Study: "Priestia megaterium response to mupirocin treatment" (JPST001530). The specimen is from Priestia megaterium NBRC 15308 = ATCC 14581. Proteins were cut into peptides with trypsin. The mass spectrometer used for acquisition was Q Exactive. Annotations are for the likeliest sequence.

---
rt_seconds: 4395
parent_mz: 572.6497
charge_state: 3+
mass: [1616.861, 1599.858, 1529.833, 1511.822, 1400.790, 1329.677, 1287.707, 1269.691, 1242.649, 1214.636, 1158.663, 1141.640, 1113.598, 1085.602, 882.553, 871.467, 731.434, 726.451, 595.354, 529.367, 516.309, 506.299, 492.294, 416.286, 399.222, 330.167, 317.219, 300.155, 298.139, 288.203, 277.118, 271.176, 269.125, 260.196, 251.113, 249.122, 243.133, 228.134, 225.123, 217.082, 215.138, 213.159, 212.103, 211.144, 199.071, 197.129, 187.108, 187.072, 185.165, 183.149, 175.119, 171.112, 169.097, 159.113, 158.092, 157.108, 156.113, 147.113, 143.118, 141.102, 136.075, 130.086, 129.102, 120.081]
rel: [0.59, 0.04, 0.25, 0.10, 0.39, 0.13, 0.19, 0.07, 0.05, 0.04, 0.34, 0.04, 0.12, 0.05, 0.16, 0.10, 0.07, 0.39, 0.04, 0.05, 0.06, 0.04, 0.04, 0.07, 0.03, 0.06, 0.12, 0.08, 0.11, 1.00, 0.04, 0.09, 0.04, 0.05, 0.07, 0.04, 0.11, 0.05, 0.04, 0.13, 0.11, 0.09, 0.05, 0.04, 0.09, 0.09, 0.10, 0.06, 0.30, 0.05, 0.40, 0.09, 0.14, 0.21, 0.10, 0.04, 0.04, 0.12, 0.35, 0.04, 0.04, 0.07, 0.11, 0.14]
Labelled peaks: 175.119 is y1+, 288.203 is y2+, 516.309 is y4+, 726.451 is y6+, 882.553 is y7+, 506.299 is y8++, 1158.663 is y9+, 1287.707 is y10+, 1400.790 is y11+, 1529.833 is y12+, 1616.861 is y13+, 187.108 is b2+, 157.108 is y1-H2O+, 158.092 is y1-NH3+, 271.176 is y2-NH3+, 1141.640 is y9-NH3+, 1269.691 is y10-H2O+, 1511.822 is y12-H2O+, 169.097 is b2-H2O+, 298.139 is b3-H2O+, 159.113 is a2+, 183.149 is internal-PI-CO, 185.165 is internal-IV-CO, 199.071 is internal-SE-H2O, 211.144 is internal-PI, 213.159 is internal-IV, 215.138 is internal-EL-CO, 217.082 is internal-SE, 225.123 is internal-EL-H2O, 243.133 is internal-EL, 249.122 is internal-EF-CO, 277.118 is internal-EF, 330.167 is internal-SEL, 120.081 is imm F
Best candidate: VSELEFERPIVELR
Certainty: high, 99%
PTMs: none
Monoisotopic mass: 1714.9254 Da
Matched intensity: 72%
Bonds covered: 11 of 13
Protein match: Acetyl-coenzyme A carboxylase carboxyl transferase subunit alpha (accA, A0A0B6ARL6)
Protein positions: 2-15
Neutral mass: 1714.927 Da
Order not fixed by the main ion series: P9-I10, V11-E12